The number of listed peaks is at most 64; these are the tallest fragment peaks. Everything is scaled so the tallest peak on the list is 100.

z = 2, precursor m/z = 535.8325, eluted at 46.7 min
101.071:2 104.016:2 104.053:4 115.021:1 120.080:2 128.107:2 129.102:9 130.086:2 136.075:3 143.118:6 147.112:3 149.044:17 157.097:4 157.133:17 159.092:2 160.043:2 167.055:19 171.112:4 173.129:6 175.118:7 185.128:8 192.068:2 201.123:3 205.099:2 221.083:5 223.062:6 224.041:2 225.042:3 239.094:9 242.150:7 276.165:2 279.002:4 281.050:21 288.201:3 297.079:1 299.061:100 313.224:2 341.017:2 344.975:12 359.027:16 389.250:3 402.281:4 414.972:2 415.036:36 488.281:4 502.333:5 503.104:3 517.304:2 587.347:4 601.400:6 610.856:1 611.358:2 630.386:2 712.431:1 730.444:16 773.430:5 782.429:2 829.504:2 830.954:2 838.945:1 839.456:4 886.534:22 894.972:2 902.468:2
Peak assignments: 175.118 is y1, 276.165 is y2, 389.250 is y3, 502.333 is y4, 601.400 is y5, 730.444 is y6, 829.504 is y7, 886.534 is y8, 185.128 is b2, 242.150 is b3, 712.431 is y6-H2O, 157.133 is a2
Candidate peptides: {"ALGVEVLLTR": "99%"}
Modified residues: none
Explained intensity: 21%
Bonds covered: 8 of 9
Observed mass: 1069.650 Da
Stretches of unproven order: A1-L2
Probably mixed in: GLEWVAEIR (2+), giving 171.112 is b2, 288.201 is y2, 488.281 is y4, 587.347 is y5, 773.430 is y6, 902.468 is y7

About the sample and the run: Proteins were digested with trypsin. Spectrometer: Q Exactive HF.